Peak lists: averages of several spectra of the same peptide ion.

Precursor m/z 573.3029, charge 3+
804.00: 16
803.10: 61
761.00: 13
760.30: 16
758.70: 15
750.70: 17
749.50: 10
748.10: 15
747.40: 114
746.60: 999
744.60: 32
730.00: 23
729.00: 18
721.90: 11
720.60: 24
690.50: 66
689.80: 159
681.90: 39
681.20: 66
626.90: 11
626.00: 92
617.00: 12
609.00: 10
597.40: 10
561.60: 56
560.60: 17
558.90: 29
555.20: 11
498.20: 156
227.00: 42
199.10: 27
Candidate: LLIQESVWDEAMKR
Conf.: very likely
Modified residues: none
Chemical formula: C76H124N20O23S
Share of listed intensity explained: 73%
Protein match: Aldehyde dehydrogenase family 16 member A1 (Aldh16a1, Q3T1L0)
Annotation: 561.60 is y9++, 626.00 is y10++, 689.80 is y11++, 746.60 is y12++, 498.20 is y12+++, 803.10 is y13++, 227.00 is b2, 199.10 is a2

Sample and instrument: The specimen is from Rattus norvegicus. How were the ions fragmented? By CID. MS2 resolution: low (0.5 m/z tolerance).